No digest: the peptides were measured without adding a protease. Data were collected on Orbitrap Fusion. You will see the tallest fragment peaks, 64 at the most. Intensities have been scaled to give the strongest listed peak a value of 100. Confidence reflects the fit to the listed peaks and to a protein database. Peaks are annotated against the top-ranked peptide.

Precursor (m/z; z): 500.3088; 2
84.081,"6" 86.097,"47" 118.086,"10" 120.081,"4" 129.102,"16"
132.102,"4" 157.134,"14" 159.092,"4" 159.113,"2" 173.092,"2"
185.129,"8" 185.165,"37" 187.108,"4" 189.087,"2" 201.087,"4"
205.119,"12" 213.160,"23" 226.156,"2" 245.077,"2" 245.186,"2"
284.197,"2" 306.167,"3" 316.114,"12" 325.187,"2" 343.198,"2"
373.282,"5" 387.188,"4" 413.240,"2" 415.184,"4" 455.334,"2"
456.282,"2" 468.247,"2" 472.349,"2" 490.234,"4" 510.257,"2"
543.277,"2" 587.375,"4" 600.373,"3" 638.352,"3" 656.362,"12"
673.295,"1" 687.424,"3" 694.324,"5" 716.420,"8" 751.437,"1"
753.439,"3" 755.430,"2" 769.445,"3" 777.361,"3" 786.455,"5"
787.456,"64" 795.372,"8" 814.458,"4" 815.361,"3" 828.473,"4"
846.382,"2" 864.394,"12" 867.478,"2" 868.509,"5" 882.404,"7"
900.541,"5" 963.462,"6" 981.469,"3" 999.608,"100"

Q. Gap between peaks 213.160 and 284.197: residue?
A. The distance between the peaks is 71.037, which fits the residue mass of alanine (A), 71.037.

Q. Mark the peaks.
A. {"132.102": "y1", "245.186": "y2", "373.282": "y3", "472.349": "y4", "587.375": "y5", "716.420": "y6", "787.456": "y7", "900.541": "y8", "213.160": "b2", "284.197": "b3", "413.240": "b4", "755.430": "b7", "868.509": "b8", "769.445": "y7-18", "510.257": "b5-18", "185.165": "a2", "999.608": "parent", "157.134": "internal-IA-28", "173.092": "internal-AE-28", "185.129": "internal-IA", "201.087": "internal-AE", "245.077": "internal-ED", "316.114": "internal-AED", "343.198": "internal-DVK", "415.184": "internal-AEDV", "456.282": "internal-DVKL", "84.081": "immonium K-17", "86.097": "immonium L/I"}

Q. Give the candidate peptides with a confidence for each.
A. VIAEDVKLL
Confidence: 99%

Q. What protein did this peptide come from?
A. DNA-directed RNA polymerase II subunit RPB1 (POLR2A, P24928), residues 302 to 310.

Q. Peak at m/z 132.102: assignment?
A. The m/z 132.102 peak is y1, meaning the last residue (L), charge 1+.

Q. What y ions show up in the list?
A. y1, y2, y3, y4, y5, y6, y7 and y8.

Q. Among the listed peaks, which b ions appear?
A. b2, b3, b4, b7 and b8.